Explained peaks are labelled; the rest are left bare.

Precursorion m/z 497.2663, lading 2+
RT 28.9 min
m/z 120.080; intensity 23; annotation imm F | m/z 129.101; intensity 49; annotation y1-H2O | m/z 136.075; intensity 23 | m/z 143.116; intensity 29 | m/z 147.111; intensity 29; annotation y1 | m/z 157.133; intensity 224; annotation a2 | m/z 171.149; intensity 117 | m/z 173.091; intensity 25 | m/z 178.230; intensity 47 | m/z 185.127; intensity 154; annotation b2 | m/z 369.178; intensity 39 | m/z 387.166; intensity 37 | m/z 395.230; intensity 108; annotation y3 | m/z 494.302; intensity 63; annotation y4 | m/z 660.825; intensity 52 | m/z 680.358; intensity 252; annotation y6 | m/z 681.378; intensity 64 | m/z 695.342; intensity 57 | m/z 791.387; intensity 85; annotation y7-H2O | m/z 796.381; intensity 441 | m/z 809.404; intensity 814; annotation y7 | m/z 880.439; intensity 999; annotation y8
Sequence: IAEGEVTFK
Confidence: 0.99
Modifications: none
Calculated monoisotopic mass: 992.5179 Da
Precursor error: +0.2 ppm
Cleavages seen: 6 of 8
Protein match: Heat shock protein 83 (Gp93, Q9VAY2)
Species: Drosophila melanogaster
Peptide ends: one end was not made by the enzyme

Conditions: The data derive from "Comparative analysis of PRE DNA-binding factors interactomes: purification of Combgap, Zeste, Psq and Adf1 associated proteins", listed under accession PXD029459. Taxon: Drosophila melanogaster. The sample: strain: S2 cells; material: nuclear extract; extract: immunoprecipitation eluate. Peptides were generated by digestion with trypsin. The peptides were measured on Orbitrap Fusion Lumos.